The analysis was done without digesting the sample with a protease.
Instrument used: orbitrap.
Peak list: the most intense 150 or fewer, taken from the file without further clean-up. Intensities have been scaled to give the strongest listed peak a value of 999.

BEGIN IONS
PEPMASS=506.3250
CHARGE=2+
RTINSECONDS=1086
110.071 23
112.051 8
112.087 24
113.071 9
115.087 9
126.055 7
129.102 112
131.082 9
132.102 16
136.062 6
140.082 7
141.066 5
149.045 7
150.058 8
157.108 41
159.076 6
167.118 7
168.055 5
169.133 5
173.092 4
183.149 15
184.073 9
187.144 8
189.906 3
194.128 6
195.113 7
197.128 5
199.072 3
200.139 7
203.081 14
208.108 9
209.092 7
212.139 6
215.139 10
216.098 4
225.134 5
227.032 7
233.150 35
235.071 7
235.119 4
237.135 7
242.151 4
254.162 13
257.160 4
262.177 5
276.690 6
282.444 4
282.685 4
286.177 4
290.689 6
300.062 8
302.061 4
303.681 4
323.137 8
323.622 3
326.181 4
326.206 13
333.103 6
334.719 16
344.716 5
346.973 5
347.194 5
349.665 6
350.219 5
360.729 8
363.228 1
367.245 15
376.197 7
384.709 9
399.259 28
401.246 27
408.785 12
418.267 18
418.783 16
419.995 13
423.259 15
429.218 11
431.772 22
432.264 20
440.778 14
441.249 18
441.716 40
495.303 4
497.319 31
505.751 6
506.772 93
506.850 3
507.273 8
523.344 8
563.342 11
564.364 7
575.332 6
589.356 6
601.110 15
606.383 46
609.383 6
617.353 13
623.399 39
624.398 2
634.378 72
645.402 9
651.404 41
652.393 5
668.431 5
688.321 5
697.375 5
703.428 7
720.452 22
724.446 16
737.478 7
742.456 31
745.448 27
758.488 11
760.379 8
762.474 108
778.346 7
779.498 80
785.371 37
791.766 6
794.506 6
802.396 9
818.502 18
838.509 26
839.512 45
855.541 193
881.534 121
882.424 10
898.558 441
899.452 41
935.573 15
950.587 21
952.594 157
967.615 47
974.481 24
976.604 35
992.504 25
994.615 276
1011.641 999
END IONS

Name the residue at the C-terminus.
Leucine or isoleucine [L/I].

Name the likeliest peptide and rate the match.
RPLRGAKTL
Reliability: 99%

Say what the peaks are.
112.087 (immonium R-NH3) | 132.102 (y1) | 215.139 (y2-H2O) | 233.150 (y2) | 237.135 (b2-NH3) | 254.162 (b2) | 262.177 (b4^2) | 290.689 (b5^2) | 326.206 (b6^2) | 350.219 (b3-NH3) | 367.245 (b3) | 431.772 (b8-H2O^2) | 432.264 (b8-NH3^2) | 440.778 (b8^2) | 497.319 (p-H2O^2) | 523.344 (b4) | 563.342 (b5-NH3) | 634.378 (b6-NH3) | 645.402 (y6) | 651.404 (b6) | 758.488 (y7) | 762.474 (b7-NH3) | 779.498 (b7) | 838.509 (y8-NH3) | 855.541 (y8) | 1011.641 (p)

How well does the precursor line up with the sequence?
The calculated m/z equals 506.3247; accordingly, the error equals +0.5 ppm.

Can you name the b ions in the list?
b2, b3, b4, b5, b6, b7 and b8.